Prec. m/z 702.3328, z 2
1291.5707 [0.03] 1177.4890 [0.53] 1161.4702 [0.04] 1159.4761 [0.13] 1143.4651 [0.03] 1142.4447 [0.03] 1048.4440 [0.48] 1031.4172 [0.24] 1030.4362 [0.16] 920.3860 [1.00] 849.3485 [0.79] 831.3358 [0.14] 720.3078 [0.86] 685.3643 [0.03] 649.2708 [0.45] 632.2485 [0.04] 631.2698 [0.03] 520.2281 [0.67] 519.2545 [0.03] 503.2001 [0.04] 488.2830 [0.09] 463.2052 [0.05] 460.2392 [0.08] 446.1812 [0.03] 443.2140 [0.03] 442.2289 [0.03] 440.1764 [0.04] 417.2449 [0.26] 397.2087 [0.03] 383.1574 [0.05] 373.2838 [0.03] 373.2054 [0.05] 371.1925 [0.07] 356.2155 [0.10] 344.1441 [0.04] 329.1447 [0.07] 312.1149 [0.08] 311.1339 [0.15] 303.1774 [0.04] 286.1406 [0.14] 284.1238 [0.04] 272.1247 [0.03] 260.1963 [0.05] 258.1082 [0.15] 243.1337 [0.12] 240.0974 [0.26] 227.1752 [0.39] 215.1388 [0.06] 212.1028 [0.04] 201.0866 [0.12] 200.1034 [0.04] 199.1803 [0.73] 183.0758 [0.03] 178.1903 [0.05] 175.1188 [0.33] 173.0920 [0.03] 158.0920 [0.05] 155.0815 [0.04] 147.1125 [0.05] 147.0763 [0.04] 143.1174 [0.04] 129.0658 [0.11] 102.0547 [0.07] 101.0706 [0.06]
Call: LLEQAEAEGC[Carbamidomethyl]QR
Estimated confidence: 99%
Molecular formula: C56H94N18O22S
Precursor mass error: -0.0 ppm
Explained intensity: 84%
Bonds covered: 10 of 11
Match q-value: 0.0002
Order taken from the database: none
Identified fragments:
y8+: 920.3860
y6+: 720.3078
y7+: 849.3485
a2+: 199.1803
y4+: 520.2281
y10+: 1177.4890
y9+: 1048.4440
y5+: 649.2708
b2+: 227.1752
y1+: 175.1188
internal-EQ-H2O: 240.0974
y9-NH3+: 1031.4172
y9-H2O+: 1030.4362
internal-EQA-H2O: 311.1339
internal-EQ: 258.1082
y7-H2O+: 831.3358
y10-H2O+: 1159.4761
internal-AE: 201.0866
internal-LE: 243.1337
b3+: 356.2155
imm(E): 102.0547
internal-EQA: 329.1447
internal-LEQ: 371.1925
internal-LE-CO: 215.1388
imm(Q): 101.0706
y1-NH3+: 158.0920
y3+: 463.2052
y2+: 303.1774
internal-QA: 200.1034
y4-NH3+: 503.2001
y5-NH3+: 632.2485
y3-NH3+: 446.1812
internal-AEA: 272.1247
internal-AE-CO: 173.0920
internal-LEQA: 442.2289
internal-AE-H2O: 183.0758

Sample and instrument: The proteins were cleaved with trypsin. The data come from Orbitrap Fusion Lumos.